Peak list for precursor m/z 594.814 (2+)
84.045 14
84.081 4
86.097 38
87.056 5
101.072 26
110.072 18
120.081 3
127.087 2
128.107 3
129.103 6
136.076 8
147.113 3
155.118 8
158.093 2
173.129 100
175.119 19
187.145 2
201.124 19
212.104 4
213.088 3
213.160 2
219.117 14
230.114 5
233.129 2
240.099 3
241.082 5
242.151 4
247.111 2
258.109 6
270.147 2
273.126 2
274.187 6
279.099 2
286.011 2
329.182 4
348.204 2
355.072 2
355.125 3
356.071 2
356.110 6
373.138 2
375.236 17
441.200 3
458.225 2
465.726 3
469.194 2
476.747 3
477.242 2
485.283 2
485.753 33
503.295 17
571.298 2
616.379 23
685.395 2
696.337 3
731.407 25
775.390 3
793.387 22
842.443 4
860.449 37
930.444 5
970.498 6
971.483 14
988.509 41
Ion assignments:
84.045  Imm-E-H2O
86.097  Imm-L/I
101.072  Imm-Q
158.093  y1-NH3
173.129  a2
175.119  y1
201.124  b2
212.104  int QT-H2O
230.114  int QT
240.099  int QE-H2O
242.151  int IQ
258.109  int QE
274.187  y2
329.182  b3
355.125  int QED-H2O
373.138  int QED
375.236  y3
441.200  b4-NH3
458.225  b4
485.283  y4-H2O
485.753  y8-H2O++
503.295  y4
616.379  y5
731.407  y6
842.443  y7-H2O
860.449  y7
970.498  y8-H2O
971.483  y8-NH3
988.509  y8
Interpretation: SIQEDLQTVR
Assignment confidence: 99%
Modifications: none; Chemical formula: C49H85N15O19; Monoisotopic mass: 1187.6146 Da; Share of listed intensity explained: 76%; Backbone bonds with an ion: 8 of 9; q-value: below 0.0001; Protein's organism: Gibberella zeae; Precursor neutral mass: 1187.613 Da

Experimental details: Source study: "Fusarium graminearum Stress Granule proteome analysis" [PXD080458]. Sample from Fusarium graminearum. The sample: extract: stress granule-enriched fraction. Digest: trypsin. These spectra were measured on Q Exactive.